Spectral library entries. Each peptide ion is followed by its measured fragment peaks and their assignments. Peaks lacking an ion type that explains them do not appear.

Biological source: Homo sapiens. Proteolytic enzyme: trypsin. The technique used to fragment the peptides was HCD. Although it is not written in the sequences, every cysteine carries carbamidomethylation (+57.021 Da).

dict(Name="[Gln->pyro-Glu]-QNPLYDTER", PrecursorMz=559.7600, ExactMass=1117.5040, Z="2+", mz=[175.121,183.151,209.058,211.146,226.085,279.098,295.144,304.165,306.112,323.138,405.212,408.228,436.225,447.226,520.241,683.305,796.391,893.443], intensity=[17,25,3,10,2,2,15,2,2,43,28,9,14,20,57,100,16,12], label=["y_1","PL-CO internal","b_2-NH3","PL internal","b_2","YD internal","a_3","y_2","b_3-NH3","b_3","y_3","a_4","b_4","y_7++","y_4","y_5","y_6","y_7"])
Assignment confidence: strong

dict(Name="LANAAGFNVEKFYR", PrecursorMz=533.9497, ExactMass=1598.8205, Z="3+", mz=[120.082,157.135,158.094,175.120,177.104,185.130,186.089,200.105,205.099,257.126,262.121,299.173,314.147,319.142,328.164,338.185,342.216,370.211,424.220,478.257,485.255,551.792,580.303,607.311,613.351,615.821,651.340,699.849,708.362,735.367,742.393,743.880,744.384,841.463,938.479,955.507,1102.576,1142.573,1159.599,1213.610,1230.636,1301.674], intensity=[30,91,33,19,11,58,56,4,6,36,6,25,8,10,4,18,5,7,6,18,35,20,72,5,36,100,51,19,63,18,61,36,37,33,14,55,19,10,65,4,28,4], label=["imm. F","a_2","y_1-NH3","y_1","GF-CO internal","b_2","AN internal","AAG internal","GF internal","ANA internal","FN internal","b_3","NAAG internal","GFN internal","ANAA internal","y_2","a_4","b_4","b_5-NH3","y_7++","y_3","y_8++","y_9++","y_10-NH3++","y_4","y_10++","y_11++","y_12-NH3++","y_12++","y_13-NH3++","y_5","y_13++","y_13++ M+1","y_6","y_7-NH3","y_7","y_8","y_9-NH3","y_9","y_10-NH3","y_10","y_11"])
Assignment confidence: very strong

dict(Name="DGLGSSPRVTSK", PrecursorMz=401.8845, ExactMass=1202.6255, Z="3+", mz=[129.103,130.087,143.119,145.061,147.077,147.113,171.114,173.057,175.072,201.124,216.135,234.146,258.146,286.140,335.196,344.212,378.724,387.729,422.242,431.245,450.750,459.756,516.299,541.313,544.812,669.408,670.396,687.418,774.451,861.482,918.503], intensity=[40,30,18,21,3,31,9,14,2,5,7,13,7,3,4,14,6,17,3,14,15,100,7,4,3,5,4,21,9,3,7], label=["y_1-H2O","y_1-NH3","GL-CO internal","a_2","SS-CO internal","y_1","GL internal","b_2","SS internal","VT internal","y_2-H2O","y_2","a_3","b_3","y_3","y_6++","y_7-H2O++","y_7++","y_8-H2O++","y_8++","y_9-H2O++","y_9++","y_10++","PRVTS internal","y_11++","y_6-H2O","y_6-NH3","y_6","y_7","y_8","y_9"])
Assignment confidence: very strong